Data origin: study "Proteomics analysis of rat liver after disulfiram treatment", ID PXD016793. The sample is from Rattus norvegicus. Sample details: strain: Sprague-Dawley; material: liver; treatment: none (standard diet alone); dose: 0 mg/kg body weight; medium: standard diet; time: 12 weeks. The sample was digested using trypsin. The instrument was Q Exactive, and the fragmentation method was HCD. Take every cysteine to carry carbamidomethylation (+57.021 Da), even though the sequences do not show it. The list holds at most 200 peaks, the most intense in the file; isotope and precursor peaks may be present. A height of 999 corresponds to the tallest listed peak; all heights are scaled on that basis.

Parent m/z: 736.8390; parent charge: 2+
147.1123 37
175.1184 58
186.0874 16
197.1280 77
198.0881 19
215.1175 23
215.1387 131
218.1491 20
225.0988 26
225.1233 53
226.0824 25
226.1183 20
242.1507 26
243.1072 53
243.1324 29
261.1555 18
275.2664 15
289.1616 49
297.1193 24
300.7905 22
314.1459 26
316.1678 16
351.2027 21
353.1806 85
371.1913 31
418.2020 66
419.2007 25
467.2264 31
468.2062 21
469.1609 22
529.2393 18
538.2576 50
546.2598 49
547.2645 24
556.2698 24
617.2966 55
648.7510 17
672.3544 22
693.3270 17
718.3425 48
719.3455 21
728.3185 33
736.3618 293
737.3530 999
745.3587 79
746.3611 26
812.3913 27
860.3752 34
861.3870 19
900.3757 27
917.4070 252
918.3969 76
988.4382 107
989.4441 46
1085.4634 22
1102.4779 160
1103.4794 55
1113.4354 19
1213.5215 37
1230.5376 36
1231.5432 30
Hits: {"EIQNAGDQAQENR": "almost certain, 99%"}
Chemical formula: C57H93N21O25
Precursor mass error: -1.2 ppm
Bonds covered: 11 of 12
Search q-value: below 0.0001
Neutral mass: 1471.663 Da
Annotation:
175.1184 → y1
186.0874 → int(NA)
215.1387 → a2
225.1233 → b2-H2O
242.1507 → int(IQ)
243.1072 → int(QN)
243.1324 → b2
289.1616 → y2
314.1459 → int(QNA)
353.1806 → b3-H2O
371.1913 → b3
418.2020 → y3
467.2264 → b4-H2O
468.2062 → b4-NH3
529.2393 → y4-NH3
538.2576 → b5-H2O
546.2598 → y4
547.2645 → y4 iso1
556.2698 → b5
617.2966 → y5
728.3185 → b7
745.3587 → y6
746.3611 → y6 iso1
860.3752 → y7
900.3757 → y8-NH3
917.4070 → y8
988.4382 → y9
989.4441 → y9 iso1
1085.4634 → y10-NH3
1102.4779 → y10
1103.4794 → y10 iso1
1213.5215 → y11-NH3
1230.5376 → y11
1231.5432 → y11 iso1